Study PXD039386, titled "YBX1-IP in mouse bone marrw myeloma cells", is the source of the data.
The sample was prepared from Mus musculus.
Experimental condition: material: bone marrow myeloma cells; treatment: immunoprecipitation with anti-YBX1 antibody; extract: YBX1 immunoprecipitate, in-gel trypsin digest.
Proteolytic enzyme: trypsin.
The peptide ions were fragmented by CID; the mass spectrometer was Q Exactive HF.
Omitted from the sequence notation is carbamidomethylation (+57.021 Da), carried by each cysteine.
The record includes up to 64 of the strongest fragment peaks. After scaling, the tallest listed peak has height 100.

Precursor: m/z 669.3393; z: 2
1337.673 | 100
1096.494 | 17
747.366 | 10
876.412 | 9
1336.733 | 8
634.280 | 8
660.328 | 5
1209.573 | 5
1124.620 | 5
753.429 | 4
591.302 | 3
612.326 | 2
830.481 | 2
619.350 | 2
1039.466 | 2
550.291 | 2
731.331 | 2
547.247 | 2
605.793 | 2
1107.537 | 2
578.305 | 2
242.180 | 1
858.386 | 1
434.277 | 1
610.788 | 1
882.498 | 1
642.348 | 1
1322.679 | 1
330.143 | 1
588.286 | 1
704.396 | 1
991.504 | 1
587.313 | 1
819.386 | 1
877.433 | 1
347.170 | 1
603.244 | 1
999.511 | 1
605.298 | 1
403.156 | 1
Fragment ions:
347.170	y3
547.247	y5
634.280	y6
747.366	y7
876.412	y8
1039.466	y9
1096.494	y10
1209.573	y11
605.298	y11++
591.302	b5
704.396	b6
991.504	b9
330.143	y3-NH3
858.386	y8-H2O
660.328	prec-H2O++
1337.673	prec
Candidates: {"KLGYEISAEDGR": "firm"}
Modified residues: none
Theoretical neutral mass: 1336.6623 Da
Precursor error: +1.3 ppm
Intensity explained: 77%